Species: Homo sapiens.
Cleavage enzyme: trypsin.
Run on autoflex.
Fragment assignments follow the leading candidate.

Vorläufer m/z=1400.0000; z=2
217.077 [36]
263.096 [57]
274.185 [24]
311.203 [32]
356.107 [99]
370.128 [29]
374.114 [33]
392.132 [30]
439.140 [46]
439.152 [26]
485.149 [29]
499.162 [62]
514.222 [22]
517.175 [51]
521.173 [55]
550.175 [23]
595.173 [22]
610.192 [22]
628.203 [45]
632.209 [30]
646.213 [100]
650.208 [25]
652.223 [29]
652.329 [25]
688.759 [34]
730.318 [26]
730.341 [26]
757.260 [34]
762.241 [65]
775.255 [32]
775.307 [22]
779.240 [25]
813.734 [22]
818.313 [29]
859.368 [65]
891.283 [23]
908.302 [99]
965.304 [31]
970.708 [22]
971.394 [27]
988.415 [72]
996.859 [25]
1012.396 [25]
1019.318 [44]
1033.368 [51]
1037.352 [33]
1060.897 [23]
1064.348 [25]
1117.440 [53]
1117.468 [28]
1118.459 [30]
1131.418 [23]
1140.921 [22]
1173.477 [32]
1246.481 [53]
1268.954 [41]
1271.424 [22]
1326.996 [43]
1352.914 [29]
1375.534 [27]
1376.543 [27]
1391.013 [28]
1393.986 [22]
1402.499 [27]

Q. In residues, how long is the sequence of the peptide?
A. It has 22 residues.

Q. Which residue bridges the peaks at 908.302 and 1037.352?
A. The peaks are 129.050 apart, matching glutamate (E) with residue mass 129.043.

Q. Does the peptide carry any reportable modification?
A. No, nothing to report.

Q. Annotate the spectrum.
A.
y3	392.132
y4	521.173
y5	650.208
y7	908.302
y8	1037.352
b6	730.318
b7	859.368
b8	988.415
b9	1117.440
b10	1246.481
b11	1375.534
b20++	1268.954
y3-H2O	374.114
y5-H2O	632.209
y8-H2O	1019.318
b8-NH3	971.394
b18-NH3++	1131.418
prec-H2O++	1391.013
EEEE internal	517.175
b11 iso1	1376.543

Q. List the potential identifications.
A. {"KVEEEDEEEEEEEEEEEEEEDE": 0.99}

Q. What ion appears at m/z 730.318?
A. m/z: 730.318 | Ion: b6 | Description: the first 6 residues (KVEEED), charge 1+

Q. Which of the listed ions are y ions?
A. y3, y4, y5, y7 and y8.

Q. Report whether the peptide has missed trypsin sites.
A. Uncut after K1; total 1.